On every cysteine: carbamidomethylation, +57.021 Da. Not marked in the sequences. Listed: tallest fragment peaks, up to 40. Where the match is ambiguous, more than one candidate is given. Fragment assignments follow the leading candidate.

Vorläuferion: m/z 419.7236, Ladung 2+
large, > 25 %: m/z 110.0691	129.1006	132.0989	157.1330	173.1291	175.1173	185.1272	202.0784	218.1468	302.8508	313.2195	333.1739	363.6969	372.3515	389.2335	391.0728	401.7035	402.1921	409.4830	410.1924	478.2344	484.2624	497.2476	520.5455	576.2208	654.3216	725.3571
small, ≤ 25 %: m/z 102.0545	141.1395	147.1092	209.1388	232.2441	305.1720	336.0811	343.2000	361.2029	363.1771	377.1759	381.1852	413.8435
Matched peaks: a2 = 157.1330, y1 = 175.1173, b2 = 185.1272, b4 = 343.2000, y7^2 = 363.1771, y4-H2O = 478.2344, y6 = 654.3216, y7 = 725.3571
Top candidate: IAASSSFR
Est. probability: 0.98
Alternative assignments: none close
Modifications: none
Elemental formula: C36H59N11O12
Calculated monoisotopic mass: 837.4345 Da
Mass error: -2.2 ppm
Species: Homo sapiens
Observed mass: 837.433 Da

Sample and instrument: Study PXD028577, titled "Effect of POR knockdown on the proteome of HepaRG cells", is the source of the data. Source species: Homo sapiens. Recorded for this sample: strain: HepaRG; material: differentiated HepaRG cells. Digest: trypsin. Run on 6550 iFunnel Q-TOF LC/MS.